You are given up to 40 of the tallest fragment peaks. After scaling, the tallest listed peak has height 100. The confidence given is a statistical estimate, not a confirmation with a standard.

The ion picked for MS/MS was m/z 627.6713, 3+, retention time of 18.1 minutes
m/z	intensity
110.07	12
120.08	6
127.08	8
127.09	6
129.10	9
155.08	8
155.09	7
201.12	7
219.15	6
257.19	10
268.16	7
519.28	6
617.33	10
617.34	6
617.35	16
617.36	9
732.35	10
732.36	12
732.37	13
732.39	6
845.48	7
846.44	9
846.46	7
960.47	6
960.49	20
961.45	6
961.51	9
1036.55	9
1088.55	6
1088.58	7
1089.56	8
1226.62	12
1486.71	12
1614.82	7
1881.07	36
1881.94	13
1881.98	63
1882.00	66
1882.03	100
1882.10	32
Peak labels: 617.34: y6, 732.36: y7 +D, 845.48: y8 +I, 960.47: y9 +D, 1088.55: y10 +Q, 155.08: b2 +GP, 268.16: b3 +L, 1036.55: b9, 127.08: a2, 110.07: imm(H), 120.08: imm(F), 1089.56: y10 iso1
Ranked matches:
1. GPLKFLHQDIDSGQGIR (90%)
Precursor mass error: +0.9 ppm
Explained intensity: 15%
Backbone bonds with an ion: 7 of 16
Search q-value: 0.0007
Protein: Cation-independent mannose-6-phosphate receptor (IGF2R, P11717)
Protein's organism: Homo sapiens
Order not fixed by the main ion series: G1-P2, K4-H7, S12-R17

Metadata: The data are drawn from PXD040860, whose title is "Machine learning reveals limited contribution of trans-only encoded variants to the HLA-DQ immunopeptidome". The analysed material came from Homo sapiens. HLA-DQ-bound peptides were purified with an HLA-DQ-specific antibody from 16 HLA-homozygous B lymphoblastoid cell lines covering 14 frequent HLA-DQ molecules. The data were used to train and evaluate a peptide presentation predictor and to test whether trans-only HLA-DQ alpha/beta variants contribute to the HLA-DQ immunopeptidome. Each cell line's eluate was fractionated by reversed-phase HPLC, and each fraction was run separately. Recorded for this sample: run type: fraction series; strain: IHW09075; material: HLA-homozygous B lymphoblastoid cells; medium: RPMI with 15% fetal bovine serum and sodium pyruvate; extract: HLA-DQ-bound peptides (SPVL3 antibody affinity eluate); fraction: RP-HPLC fraction 21. The peptides under study were measured in the absence of a protease digestion step. The mass spectrometer used for acquisition was TripleTOF 5600.